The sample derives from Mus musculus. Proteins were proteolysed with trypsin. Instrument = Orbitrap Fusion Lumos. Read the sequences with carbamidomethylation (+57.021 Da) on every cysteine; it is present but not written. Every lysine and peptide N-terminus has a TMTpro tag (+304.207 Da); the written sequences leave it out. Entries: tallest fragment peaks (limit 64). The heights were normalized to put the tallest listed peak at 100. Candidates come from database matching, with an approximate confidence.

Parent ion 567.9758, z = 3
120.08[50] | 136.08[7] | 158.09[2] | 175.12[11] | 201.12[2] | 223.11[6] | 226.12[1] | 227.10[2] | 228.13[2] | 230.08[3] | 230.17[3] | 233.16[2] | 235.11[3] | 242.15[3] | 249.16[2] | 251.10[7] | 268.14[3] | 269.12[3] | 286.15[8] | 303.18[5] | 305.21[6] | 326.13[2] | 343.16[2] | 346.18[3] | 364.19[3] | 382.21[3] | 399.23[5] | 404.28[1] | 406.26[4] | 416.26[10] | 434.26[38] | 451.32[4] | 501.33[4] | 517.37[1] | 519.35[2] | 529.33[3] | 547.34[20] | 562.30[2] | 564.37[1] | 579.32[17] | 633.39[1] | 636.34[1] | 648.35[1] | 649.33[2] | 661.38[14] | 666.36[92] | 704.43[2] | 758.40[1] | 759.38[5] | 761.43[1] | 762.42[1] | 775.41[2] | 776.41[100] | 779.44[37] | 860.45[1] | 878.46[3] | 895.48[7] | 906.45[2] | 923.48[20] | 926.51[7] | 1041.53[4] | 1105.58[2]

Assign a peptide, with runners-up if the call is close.
* ELNDFISYLQR (99%)

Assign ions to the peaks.
m/z 120.08: immonium F
m/z 136.08: immonium Y
m/z 158.09: y1-NH3
m/z 175.12: y1
m/z 201.12: internal IS
m/z 223.11: internal SY-CO
m/z 228.13: internal LN
m/z 230.08: internal ND
m/z 242.15: internal LQ
m/z 251.10: internal SY
m/z 286.15: y2-NH3
m/z 303.18: y2
m/z 305.21: intact tag
m/z 343.16: internal LND
m/z 346.18: internal ISY-H2O
m/z 364.19: internal ISY
m/z 399.23: y3-NH3
m/z 406.26: a1
m/z 416.26: y3
m/z 434.26: b1
m/z 519.35: a2
m/z 529.33: b2-H2O
m/z 547.34: b2
m/z 562.30: precursor-NH3 3+
m/z 579.32: y4
m/z 633.39: a3
m/z 648.35: y5-H2O
m/z 649.33: y5-NH3
m/z 661.38: b3
m/z 666.36: y5
m/z 758.40: b4-H2O
m/z 759.38: b4-NH3
m/z 761.43: y6-H2O
m/z 762.42: y6-NH3
m/z 776.41: b4
m/z 779.44: y6
m/z 895.48: a5
m/z 906.45: b5-NH3
m/z 923.48: b5
m/z 926.51: y7
m/z 1041.53: y8
m/z 1105.58: b7-H2O

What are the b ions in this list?
b1, b2, b3, b4 and b5.

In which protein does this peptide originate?
Protein disulfide-isomerase A3 (Pdia3, P27773), residues 472 to 482.

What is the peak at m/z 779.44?
The signal at m/z 779.44 corresponds to y6, namely the last 6 residues (ISYLQR), charge 1+.